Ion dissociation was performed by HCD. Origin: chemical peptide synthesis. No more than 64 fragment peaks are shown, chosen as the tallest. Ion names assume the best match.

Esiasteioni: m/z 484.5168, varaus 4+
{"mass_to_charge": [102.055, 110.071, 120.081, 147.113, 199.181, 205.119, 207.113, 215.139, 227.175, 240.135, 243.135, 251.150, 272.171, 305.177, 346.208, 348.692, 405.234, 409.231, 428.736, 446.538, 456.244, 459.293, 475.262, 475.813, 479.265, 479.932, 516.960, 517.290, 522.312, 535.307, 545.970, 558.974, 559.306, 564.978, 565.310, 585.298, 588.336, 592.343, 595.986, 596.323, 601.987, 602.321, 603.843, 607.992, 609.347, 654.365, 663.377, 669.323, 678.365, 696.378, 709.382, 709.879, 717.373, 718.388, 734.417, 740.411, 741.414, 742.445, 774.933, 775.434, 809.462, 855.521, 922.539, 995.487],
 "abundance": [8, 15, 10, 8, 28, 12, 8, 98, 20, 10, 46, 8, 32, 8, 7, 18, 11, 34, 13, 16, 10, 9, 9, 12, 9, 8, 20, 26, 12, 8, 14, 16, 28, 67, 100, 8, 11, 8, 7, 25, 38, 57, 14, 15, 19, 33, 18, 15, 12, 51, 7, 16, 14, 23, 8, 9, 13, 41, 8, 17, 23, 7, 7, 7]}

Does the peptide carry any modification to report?
No, there is none to report.

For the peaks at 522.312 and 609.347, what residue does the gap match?
The two peaks differ by 87.035; this matches serine (S), residue mass 87.032.

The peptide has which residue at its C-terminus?
Arginine (R).

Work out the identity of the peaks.
565.310 is y15(3+) iso1, 215.139 is a2, 564.978 is y15(3+), 696.378 is y6, 243.135 is b2, 409.231 is y3, 654.365 is y11(2+), 272.171 is y2, 199.181 is internal-LL-CO, 517.290 is y13(3+) iso1, 718.388 is y12(2+), 809.462 is y7, 516.960 is y13(3+), 227.175 is internal-LL, 609.347 is y5, 348.692 is y6(2+), 709.879 is y12-NH3(2+), 110.071 is imm(H), 607.992 is y16(3+), 545.970 is y14(3+), 603.843 is y10(2+), 522.312 is y4, 678.365 is y6-H2O, 205.119 is y3(2+), 405.234 is y7(2+), 456.244 is y16(4+), 120.081 is imm(F), 479.265 is y12(3+), 535.307 is y9(2+), 774.933 is y13(2+), 251.150 is internal-LH, 305.177 is y5(2+), 102.055 is imm(E), 995.487 is b9-H2O, 709.382 is y12-H2O(2+), 922.539 is y8

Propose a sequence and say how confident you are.
LEGSLQTHFLLSSLHPR (confidence 0.99)